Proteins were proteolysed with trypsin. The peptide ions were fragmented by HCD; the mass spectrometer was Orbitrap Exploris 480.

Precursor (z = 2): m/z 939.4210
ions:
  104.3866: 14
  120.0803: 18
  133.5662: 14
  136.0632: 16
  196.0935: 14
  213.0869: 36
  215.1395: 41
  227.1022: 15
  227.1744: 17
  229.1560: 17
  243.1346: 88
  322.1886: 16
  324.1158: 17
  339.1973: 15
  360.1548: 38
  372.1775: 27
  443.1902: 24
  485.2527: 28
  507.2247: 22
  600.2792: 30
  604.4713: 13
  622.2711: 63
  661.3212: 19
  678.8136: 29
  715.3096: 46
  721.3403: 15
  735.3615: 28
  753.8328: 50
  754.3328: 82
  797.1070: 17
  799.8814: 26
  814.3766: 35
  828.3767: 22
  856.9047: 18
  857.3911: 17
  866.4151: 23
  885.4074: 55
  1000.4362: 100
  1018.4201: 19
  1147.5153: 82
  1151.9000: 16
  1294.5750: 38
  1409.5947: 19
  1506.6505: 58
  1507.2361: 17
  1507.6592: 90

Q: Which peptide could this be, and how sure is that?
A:
  LEEPDFFDAVDDYFR 99%

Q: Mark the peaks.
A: 1000.4362 [y(8)] | 1507.6592 [y(12) 13C] | 243.1346 [b(2)] | 754.3328 [y(12) 2+ 13C] | 1147.5153 [y(9)] | 1506.6505 [y(12)] | 885.4074 [y(7)] | 753.8328 [y(12) 2+] | 715.3096 [y(5)] | 215.1395 [a(2)] | 1294.5750 [y(10)] | 360.1548 [internal-PDF] | 213.0869 [internal-PD] | 814.3766 [y(6)] | 600.2792 [y(4)] | 485.2527 [y(3)] | 372.1775 [b(3)] | 507.2247 [internal-PDFF] | 1409.5947 [y(11)] | 120.0803 [imm. F] | 322.1886 [y(2)] | 227.1022 [internal-EP]

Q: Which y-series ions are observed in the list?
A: y2, y3, y4, y5, y6, y7, y8, y9, y10, y11 and y12.

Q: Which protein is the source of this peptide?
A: CRISPR-associated helicase, Cas3 family (SAMN02745218_02178, A0A1M5BDS3, Desulfofundulus australicus), residues 675 to 689 (other genes whose proteins hold it: 1).